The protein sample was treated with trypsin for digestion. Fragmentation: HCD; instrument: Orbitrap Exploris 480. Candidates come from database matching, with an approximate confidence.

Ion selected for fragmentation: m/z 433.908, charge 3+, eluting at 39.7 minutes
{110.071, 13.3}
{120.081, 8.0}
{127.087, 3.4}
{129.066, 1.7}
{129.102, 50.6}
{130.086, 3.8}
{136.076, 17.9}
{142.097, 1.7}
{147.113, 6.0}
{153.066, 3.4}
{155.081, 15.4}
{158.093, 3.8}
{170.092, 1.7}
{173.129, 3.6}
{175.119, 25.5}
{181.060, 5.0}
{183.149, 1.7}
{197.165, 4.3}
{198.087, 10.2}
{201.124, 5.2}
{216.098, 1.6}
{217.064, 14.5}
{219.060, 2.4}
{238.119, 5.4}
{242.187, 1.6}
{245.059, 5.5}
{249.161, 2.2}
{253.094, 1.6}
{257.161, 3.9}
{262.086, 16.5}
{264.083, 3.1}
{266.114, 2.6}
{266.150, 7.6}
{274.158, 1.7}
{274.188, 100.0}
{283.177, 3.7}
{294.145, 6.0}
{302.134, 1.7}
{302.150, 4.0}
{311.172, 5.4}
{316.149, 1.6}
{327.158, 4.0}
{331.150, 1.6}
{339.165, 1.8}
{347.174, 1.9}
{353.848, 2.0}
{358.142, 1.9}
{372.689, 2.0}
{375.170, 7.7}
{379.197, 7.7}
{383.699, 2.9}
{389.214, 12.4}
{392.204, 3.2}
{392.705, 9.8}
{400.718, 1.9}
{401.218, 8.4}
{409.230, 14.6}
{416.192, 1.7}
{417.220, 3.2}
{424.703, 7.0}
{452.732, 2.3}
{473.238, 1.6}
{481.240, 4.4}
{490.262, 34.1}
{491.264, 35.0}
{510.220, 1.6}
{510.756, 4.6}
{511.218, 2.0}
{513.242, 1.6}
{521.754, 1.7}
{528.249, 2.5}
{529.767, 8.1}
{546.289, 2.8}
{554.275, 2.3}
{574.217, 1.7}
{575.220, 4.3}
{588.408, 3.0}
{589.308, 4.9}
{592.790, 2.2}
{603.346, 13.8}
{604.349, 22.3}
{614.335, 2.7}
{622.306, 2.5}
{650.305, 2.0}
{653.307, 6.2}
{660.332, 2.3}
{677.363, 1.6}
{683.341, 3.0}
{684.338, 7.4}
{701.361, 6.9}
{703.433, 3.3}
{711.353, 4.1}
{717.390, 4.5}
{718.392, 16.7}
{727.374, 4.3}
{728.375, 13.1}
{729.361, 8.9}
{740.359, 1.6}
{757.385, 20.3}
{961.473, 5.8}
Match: KIPGFPNHPHR
Match confidence: very strong, 99%
Mods: none
Chemical formula: C60H90N20O13
Monoisotopic mass: 1298.6996 Da
Bonds covered: 8 of 10
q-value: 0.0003
Residues the ladder does not order: K1-I2, P9-H10
Assignments:
ion	m/z
imm. H	110.07
imm. F	120.08
y1-17	158.09
y1	175.12
b2	242.19
y6(2+)	379.20
y3-17	392.20
y3	409.23
y7(2+)	452.73
y8(2+)	481.24
y9(2+)	529.77
y4	546.29
y5	660.33
y6-17	740.36
y6	757.39
y8	961.47